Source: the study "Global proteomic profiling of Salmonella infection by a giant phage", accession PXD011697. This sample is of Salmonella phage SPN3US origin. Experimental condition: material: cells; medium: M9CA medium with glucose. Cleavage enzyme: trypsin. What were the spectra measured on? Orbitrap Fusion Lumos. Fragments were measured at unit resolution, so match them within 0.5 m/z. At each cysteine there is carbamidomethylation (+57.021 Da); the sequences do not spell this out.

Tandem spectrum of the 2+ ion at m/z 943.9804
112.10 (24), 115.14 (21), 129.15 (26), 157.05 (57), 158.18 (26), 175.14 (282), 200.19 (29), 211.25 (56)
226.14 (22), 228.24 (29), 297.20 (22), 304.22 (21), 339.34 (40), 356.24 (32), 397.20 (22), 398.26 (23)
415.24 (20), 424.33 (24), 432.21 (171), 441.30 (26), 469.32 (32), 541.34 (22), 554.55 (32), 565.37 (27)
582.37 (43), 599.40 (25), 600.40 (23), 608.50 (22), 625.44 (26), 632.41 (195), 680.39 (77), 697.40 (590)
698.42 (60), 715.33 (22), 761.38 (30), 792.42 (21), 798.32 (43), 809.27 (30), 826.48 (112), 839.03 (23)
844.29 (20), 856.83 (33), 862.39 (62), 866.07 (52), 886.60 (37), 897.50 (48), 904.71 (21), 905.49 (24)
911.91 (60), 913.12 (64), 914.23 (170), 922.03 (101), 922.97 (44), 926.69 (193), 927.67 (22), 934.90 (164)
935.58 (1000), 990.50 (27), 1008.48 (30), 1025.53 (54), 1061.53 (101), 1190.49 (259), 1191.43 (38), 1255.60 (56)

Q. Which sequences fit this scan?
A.
#1 RAQILDEAKTEAEQER 99%

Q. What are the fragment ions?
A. [(697.40, "b6"), (175.14, "y1"), (1190.49, "y10"), (632.41, "y5"), (432.21, "y3"), (934.90, "precursor-H2O++"), (826.48, "b7"), (1061.53, "y9"), (680.39, "b6-NH3"), (862.39, "y7"), (698.42, "b6 iso1"), (157.05, "y1-H2O"), (211.25, "b2-NH3"), (1255.60, "b11"), (1025.53, "b9"), (866.07, "y15++"), (897.50, "b8"), (582.37, "b5"), (1191.43, "y10 iso1"), (469.32, "b4"), (356.24, "b3"), (761.38, "y6"), (1008.48, "b9-NH3"), (228.24, "b2"), (200.19, "a2"), (990.50, "y8"), (565.37, "b5-NH3"), (441.30, "a4"), (129.15, "a1"), (304.22, "y2"), (415.24, "y3-NH3"), (844.29, "y7-H2O")]

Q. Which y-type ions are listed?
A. y1, y2, y3, y5, y6, y7, y8, y9, y10 and y15.

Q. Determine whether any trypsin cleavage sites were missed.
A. 2, C-terminal to R1 and K9.